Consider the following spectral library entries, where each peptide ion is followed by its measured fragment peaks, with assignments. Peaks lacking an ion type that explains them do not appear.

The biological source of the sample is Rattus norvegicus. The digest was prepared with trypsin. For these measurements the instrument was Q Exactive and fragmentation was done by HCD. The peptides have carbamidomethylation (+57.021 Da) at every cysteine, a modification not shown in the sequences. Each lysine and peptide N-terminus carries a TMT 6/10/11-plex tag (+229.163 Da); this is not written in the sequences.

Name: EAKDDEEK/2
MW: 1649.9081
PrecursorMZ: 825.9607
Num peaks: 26
230.170 999 intact tag
331.218 80 a1
359.212 193 b1
376.275 379 y1
402.255 32 a2
430.249 79 b2
451.771 71 b4^2
505.318 219 y2
509.284 173 b5^2
611.341 38 y6^2
616.348 65 y3-H2O
634.360 494 y3
638.327 42 b7^2
646.858 415 y7^2
749.387 402 y4
759.512 49 a3
787.507 154 b3
816.956 307 prec-H2O^2
864.413 139 y5
902.533 437 b4
1017.559 548 b5
1146.602 153 b6
1221.668 76 y6
1247.651 71 a7
1275.643 191 b7
1292.705 147 y7
Probability: 0.99